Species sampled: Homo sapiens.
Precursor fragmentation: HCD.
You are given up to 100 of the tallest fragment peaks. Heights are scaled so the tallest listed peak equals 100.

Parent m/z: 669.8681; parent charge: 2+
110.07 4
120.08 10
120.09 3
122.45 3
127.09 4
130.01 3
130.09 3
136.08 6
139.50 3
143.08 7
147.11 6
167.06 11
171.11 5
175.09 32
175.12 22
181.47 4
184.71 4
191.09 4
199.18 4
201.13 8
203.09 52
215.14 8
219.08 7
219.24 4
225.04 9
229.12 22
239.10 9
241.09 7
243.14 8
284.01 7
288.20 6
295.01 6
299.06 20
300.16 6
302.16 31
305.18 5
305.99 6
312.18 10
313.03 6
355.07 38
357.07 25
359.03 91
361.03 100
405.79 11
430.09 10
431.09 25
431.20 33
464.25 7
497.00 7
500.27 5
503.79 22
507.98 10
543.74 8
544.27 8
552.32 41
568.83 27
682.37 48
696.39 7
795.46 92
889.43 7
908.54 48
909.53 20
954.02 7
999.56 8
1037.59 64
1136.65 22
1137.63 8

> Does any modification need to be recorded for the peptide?
No, there is none to report.

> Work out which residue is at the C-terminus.
R, arginine.

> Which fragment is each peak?
y1 +R 175.12 | y2 +H 312.18 | y5 +EQL 682.37 | y6 +I 795.46 | y7 +I 908.54 | y8 +E 1037.59 | y9 +V 1136.65 | y9++ 568.83 | b2 +MA 203.09 | b3 +V 302.16 | b4 +E 431.20 | a2 175.09 | internal-AV 171.11 | internal-VE-CO 201.13 | internal-EI-CO 215.14 | internal-VE 229.12 | internal-EI 243.14 | internal-AVE 300.16 | H immonium 110.07

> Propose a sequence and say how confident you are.
1. MAVEIIEQLHR, 0.99